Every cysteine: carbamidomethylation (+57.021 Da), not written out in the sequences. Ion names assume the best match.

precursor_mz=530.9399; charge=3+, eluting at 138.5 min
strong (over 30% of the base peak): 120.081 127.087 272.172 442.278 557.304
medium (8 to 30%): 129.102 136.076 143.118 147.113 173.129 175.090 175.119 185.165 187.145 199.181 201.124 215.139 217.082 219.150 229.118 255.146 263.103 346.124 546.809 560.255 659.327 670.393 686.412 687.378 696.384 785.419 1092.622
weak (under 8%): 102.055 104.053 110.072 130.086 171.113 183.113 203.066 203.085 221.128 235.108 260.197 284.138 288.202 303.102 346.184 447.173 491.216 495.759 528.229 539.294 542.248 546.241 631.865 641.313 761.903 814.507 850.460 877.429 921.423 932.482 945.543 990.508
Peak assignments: y1 +R at 175.119 | y2 +P at 272.172 | y4 +GI at 442.278 | y5 +D at 557.304 | y6 +L at 670.393 | y7 +D at 785.419 | y8 +F at 932.482 | b2 +LT at 215.139 | b5 +SEE at 560.255 | b6 +V at 659.327 | b8 +FD at 921.423 | y2-17 at 255.146 | y5-18 at 539.294 | b5-18 at 542.248 | b6-18 at 641.313 | a2 at 187.145 | int GI-28 at 143.118 | int GI at 171.113 | int EV-28 at 201.124 | int SE at 217.082 | int EV at 229.118 | int FD-28 at 235.108 | int FD at 263.103 | int SEE at 346.124 | int TSEE at 447.173 | int EVFD at 491.216 | E immonium at 102.055 | F immonium at 120.081
Peptide: LTSEEVFDLDGIPR (confident)
Mods: none; Formula: C70H111N17O25; Theoretical neutral mass: 1589.7937 Da; Intensity explained: 61%; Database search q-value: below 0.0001; Protein: Serine/threonine-protein phosphatase 2B catalytic subunit beta isoform (PPP3CB, P16298); Residues: 38-51; Organism: Homo sapiens; Residues the ladder does not order: L1-T2, S3-E5, G11-I12

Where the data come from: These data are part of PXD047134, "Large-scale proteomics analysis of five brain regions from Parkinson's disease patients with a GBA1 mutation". Sample source (organism): Homo sapiens. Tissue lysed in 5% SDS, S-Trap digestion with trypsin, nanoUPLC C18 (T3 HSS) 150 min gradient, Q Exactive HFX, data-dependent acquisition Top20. Sample details: material: brain tissue; clinical group: idiopathic Parkinson's disease. Protease for the digest: trypsin. The fragmentation method was HCD.